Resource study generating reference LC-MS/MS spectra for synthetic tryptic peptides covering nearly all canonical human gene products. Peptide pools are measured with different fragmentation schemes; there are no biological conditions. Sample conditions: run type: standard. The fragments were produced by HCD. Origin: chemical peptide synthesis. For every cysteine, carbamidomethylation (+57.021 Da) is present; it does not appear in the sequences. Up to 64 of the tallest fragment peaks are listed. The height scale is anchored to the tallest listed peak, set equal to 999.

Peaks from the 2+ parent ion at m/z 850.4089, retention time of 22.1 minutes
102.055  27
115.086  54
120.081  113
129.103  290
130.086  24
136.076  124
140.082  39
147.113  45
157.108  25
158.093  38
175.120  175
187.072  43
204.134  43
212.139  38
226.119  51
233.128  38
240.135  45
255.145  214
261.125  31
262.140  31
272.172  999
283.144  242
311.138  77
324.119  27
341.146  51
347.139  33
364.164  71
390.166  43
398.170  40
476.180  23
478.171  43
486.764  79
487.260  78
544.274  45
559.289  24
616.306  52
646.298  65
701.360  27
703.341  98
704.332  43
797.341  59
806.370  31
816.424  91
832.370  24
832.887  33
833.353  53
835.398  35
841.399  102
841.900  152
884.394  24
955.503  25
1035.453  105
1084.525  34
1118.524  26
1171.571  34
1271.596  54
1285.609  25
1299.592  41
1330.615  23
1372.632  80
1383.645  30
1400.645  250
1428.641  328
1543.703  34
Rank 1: FYSNSERLSGSAEPR [high]
Mods: none
Elemental formula: C72H110N22O26
Monoisotopic mass: 1698.7962 Da
Neutral mass: 1698.803 Da
What each peak is: 272.17 is y2; 1428.64 is b13; 1400.65 is a13; 283.14 is a2; 255.15 is y2-NH3; 175.12 is y1; 841.90 is prec-NH3^2+; 136.08 is Y immonium; 120.08 is F immonium; 841.40 is prec-H2O^2+; 703.34 is y7; 816.42 is y8; 1372.63 is y13-NH3; 486.76 is y9^2+; 311.14 is b2; 1271.60 is a12; 616.31 is y6; 1299.59 is b12; 398.17 is b3; 158.09 is y1-NH3; 1171.57 is y11-NH3; 1084.53 is b9; 102.06 is E immonium; 157.11 is y1-H2O; 955.50 is y9-NH3; 1285.61 is y12-NH3; 559.29 is y5; 884.39 is b7